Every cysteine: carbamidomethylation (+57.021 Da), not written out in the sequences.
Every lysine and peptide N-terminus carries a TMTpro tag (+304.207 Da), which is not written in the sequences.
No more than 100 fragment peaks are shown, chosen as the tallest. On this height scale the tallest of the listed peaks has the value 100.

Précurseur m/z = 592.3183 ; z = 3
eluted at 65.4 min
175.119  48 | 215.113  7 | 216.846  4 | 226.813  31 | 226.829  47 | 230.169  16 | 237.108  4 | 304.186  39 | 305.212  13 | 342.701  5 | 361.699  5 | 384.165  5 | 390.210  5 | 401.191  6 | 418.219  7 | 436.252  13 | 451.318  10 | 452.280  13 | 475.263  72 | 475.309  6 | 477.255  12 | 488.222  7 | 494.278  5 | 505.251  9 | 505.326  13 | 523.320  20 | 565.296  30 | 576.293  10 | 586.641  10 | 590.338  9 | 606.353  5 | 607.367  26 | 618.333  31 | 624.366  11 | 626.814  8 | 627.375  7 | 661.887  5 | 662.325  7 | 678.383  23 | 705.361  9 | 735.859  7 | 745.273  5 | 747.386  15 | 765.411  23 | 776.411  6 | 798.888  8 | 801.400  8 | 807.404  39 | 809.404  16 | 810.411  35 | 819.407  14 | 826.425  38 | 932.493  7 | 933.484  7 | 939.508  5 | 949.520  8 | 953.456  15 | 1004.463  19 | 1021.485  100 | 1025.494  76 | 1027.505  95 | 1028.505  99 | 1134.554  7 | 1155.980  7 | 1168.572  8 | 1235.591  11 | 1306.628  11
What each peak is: y1 at 175.119 | y3 at 494.278 | y4 at 607.367 | y4++ at 304.186 | y5++ at 361.699 | y7 at 949.520 | y7++ at 475.263 | y9++ at 576.293 | y10++ at 626.814 | b1 at 452.280 | b2 at 523.320 | b3 at 624.366 | b5 at 826.425 | b6 at 939.508 | b8 at 1168.572 | y3-NH3 at 477.255 | y4-NH3 at 590.338 | y5-NH3 at 705.361 | y6-NH3 at 819.407 | y7-NH3 at 932.493 | y9-NH3 at 1134.554 | y10-NH3 at 1235.591 | y11-NH3 at 1306.628 | b3-H2O at 606.353 | precursor-NH3+++ at 586.641 | cleaved tag at 305.212
ID: FATSDLNDLYRR (prob. 99%)
Formula: C72[13C]7H124N20[15N]2O24
Calculated monoisotopic mass: 1773.9334 Da
Mass error: -0.2 ppm
Share of listed intensity explained: 32%
Cleavages seen: 9 of 11
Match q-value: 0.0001
Organism: Bdellovibrio bacteriovorus
Residues whose order the peaks leave open: S4-D5, Y10-R11

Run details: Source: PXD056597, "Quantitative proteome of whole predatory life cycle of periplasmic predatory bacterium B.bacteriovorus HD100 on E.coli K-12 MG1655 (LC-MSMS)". The analysed material came from Bdellovibrio bacteriovorus HD100. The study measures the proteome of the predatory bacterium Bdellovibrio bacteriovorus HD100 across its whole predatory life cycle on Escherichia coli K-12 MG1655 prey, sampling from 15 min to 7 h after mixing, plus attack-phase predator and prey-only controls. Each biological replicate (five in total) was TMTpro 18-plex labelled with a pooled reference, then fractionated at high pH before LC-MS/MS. The sample: strain: HD100 and K-12 MG1655; material: cell pellet; genotype: wild type; medium: Ca/HEPES buffer. Digestion enzyme: trypsin. Run on Orbitrap Fusion Lumos.